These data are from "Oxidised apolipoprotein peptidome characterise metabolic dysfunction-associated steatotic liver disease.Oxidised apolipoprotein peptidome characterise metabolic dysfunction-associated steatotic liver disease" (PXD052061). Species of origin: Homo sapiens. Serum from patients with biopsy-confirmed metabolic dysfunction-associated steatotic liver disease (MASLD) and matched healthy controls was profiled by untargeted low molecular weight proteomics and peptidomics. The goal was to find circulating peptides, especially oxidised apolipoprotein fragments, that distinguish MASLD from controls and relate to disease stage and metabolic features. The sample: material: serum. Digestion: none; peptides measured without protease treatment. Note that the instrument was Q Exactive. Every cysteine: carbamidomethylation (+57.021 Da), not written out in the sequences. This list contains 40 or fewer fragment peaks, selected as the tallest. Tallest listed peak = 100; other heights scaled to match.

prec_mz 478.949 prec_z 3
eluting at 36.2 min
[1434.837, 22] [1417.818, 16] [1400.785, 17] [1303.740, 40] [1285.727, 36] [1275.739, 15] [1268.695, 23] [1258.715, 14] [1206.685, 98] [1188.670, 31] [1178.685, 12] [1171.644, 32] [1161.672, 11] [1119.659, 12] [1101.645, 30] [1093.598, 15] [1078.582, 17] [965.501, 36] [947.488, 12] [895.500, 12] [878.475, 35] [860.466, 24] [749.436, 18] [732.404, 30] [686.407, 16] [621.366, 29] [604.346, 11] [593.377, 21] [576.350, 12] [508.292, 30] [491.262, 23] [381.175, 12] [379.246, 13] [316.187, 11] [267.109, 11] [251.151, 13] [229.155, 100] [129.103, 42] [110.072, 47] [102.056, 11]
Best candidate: KLHELQEKLSPL
Assignment confidence: near certain
PTMs: none
Elemental formula: C65H111N17O19
Bond coverage: 7 of 11
Protein: Apolipoprotein A-I (APOA1, P02647)
Position in protein: 157-168
Organism: Homo sapiens
Measured neutral mass: 1433.825 Da
Peak assignments: 229.16 y2+, 316.19 y3+, 686.41 y6+, 379.25 b3+, 508.29 b4+, 749.44 b6+, 878.48 b7+, 1119.66 b9+, 1206.69 b10+, 1303.74 b11+, 491.26 b4-NH3+, 604.35 b5-NH3+, 732.40 b6-NH3+, 860.47 b7-H2O+, 1101.65 b9-H2O+, 1188.67 b10-H2O+, 1285.73 b11-H2O+, 1178.69 a10+, 1275.74 a11+, 1434.84 precursor+, 251.15 int LH, 267.11 int HE, 102.06 imm E, 110.07 imm H